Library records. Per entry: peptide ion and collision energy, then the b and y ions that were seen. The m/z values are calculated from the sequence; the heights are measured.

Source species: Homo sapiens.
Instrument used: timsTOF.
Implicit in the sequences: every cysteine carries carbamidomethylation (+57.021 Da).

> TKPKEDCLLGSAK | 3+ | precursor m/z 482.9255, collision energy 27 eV
362.20: 789 [y4]
475.29: 596 [y5]
486.74: 651 [b8^2]
560.79: 862 [y10^2]
584.34: 697 [b5]
588.37: 605 [y6]
609.31: 1000 [y11^2]
699.37: 92 [b6]
748.40: 422 [y7]
859.40: 321 [b7]
992.47: 220 [y9]
1120.57: 229 [y10]

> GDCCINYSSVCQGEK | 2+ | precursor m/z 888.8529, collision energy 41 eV
276.16: 397 [y2]
493.12: 659 [b4]
606.20: 675 [b5]
621.27: 1000 [y5]
807.37: 413 [y7]
894.40: 770 [y8]
1057.46: 421 [y9]
1171.50: 222 [y10]
1284.59: 71 [y11]

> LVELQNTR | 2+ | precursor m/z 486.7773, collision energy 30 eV
342.20: 184 [b3]
390.21: 174 [y3]
455.29: 281 [b4]
518.27: 365 [y4]
631.35: 455 [y5]
760.39: 1000 [y6]
859.46: 226 [y7]

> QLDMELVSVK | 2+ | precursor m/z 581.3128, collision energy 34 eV
333.21: 610 [y3]
357.18: 329 [b3]
545.37: 854 [y5]
674.41: 573 [y6]
805.45: 890 [y7]
920.48: 1000 [y8]
1033.56: 817 [y9]

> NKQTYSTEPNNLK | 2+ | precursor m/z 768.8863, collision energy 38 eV
371.20: 692 [b3]
585.34: 835 [y5]
815.43: 648 [y7]
902.46: 121 [y8]
952.44: 461 [b8]
1065.52: 604 [y9]
1166.57: 945 [y10]
1294.63: 1000 [y11]

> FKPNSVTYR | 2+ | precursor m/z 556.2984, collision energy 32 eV
276.17: 317 [b2]
373.22: 101 [b3]
439.23: 410 [y3]
538.30: 153 [y4]
574.30: 148 [b5]
625.33: 309 [y5]
739.37: 369 [y6]
836.43: 1000 [y7]

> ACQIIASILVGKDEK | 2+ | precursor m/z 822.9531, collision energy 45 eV
232.08: 271 [b2]
360.13: 458 [b3]
391.18: 646 [y3]
473.22: 1000 [b4]
519.28: 657 [y4]
576.30: 895 [y5]
586.30: 437 [b5]
657.34: 287 [b6]
675.37: 254 [y6]
744.37: 343 [b7]
788.45: 315 [y7]
857.45: 249 [b8]
901.54: 221 [y8]
970.54: 321 [b9]
988.57: 304 [y9]
1059.60: 315 [y10]
1172.69: 304 [y11]
1285.77: 204 [y12]

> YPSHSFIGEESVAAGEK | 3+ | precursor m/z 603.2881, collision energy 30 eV
276.16: 503 [y2]
333.18: 350 [y3]
360.16: 258 [b6^2]
404.21: 767 [y4]
445.21: 356 [b8^2]
475.25: 466 [y5]
509.74: 362 [b9^2]
545.27: 485 [y11^2]
572.25: 411 [b5]
574.26: 711 [b10^2]
574.32: 307 [y6]
617.77: 1000 [b11^2]
661.35: 681 [y7]
719.31: 331 [b6]
738.34: 528 [b14^2]
790.39: 577 [y8]
822.90: 644 [y16^2]
832.40: 331 [b7]
919.44: 239 [y9]
976.46: 276 [y10]
1018.46: 405 [b9]
1147.51: 92 [b10]

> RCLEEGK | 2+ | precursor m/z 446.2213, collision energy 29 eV
317.14: 523 [b2]
333.18: 569 [y3]
430.22: 615 [b3]
462.22: 578 [y4]
559.27: 615 [b4]
688.31: 679 [b5]
735.33: 514 [y6]
745.33: 1000 [b6]

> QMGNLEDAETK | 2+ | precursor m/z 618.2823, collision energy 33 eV
248.16: 525 [y2]
260.11: 102 [b2]
377.20: 438 [y3]
431.17: 453 [b4]
448.24: 518 [y4]
563.27: 898 [y5]
673.30: 358 [b6]
692.31: 745 [y6]
788.32: 591 [b7]
805.39: 649 [y7]
919.44: 584 [y8]
976.46: 1000 [y9]
1107.50: 621 [y10]

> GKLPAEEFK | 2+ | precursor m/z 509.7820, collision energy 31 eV
294.18: 248 [y2]
299.21: 516 [b3]
423.22: 417 [y3]
552.27: 205 [y4]
596.34: 311 [b6]
623.30: 272 [y5]
720.36: 1000 [y6]
725.38: 169 [b7]
833.44: 346 [y7]

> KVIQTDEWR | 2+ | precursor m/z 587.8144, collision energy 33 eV
361.20: 520 [y2]
490.24: 1000 [y3]
605.27: 230 [y4]
706.32: 590 [y5]
814.43: 720 [b7]
834.37: 680 [y6]
947.46: 650 [y7]
1046.53: 540 [y8]

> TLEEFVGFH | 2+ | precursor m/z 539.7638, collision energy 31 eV
344.18: 699 [b3]
360.17: 759 [y3]
459.24: 422 [y4]
473.22: 723 [b4]
606.30: 1000 [y5]
735.35: 554 [y6]
864.39: 603 [y7]
977.47: 470 [y8]